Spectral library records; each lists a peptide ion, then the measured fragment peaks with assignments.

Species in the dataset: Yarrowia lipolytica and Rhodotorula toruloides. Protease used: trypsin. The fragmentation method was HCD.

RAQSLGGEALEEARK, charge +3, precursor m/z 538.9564
148.214[10%]
148.227[11%]
178.327[7%]
187.070[7%] int. GE
244.093[9%] int. GGE
307.174[6%] b6^2
307.666[6%] y5-H2O^2
316.671[6%] y5^2
356.203[9%] b3
373.214[23%] y6^2
374.250[16%] y3
400.208[18%] b8^2
408.732[32%] y7^2
435.722[14%] b9^2
443.235[17%] b4
492.266[7%] b10^2
501.767[6%] y9^2
503.293[41%] y4
504.239[6%]
521.210[15%]
522.193[8%]
529.750[11%]
532.953[20%] prec-H2O^3
556.320[19%] b5
613.342[13%] b6
614.327[10%] y5-H2O
632.336[100%] y5
670.364[38%] b7
734.878[8%] b14^2
743.890[14%]
745.420[52%] y6
761.357[6%]
771.415[11%] a8
799.406[81%] b8
816.459[39%] y7
842.442[8%] a9
870.443[80%] b9
871.435[8%]
983.531[14%] b10
1059.541[13%] y10
Match confidence: very high, 99%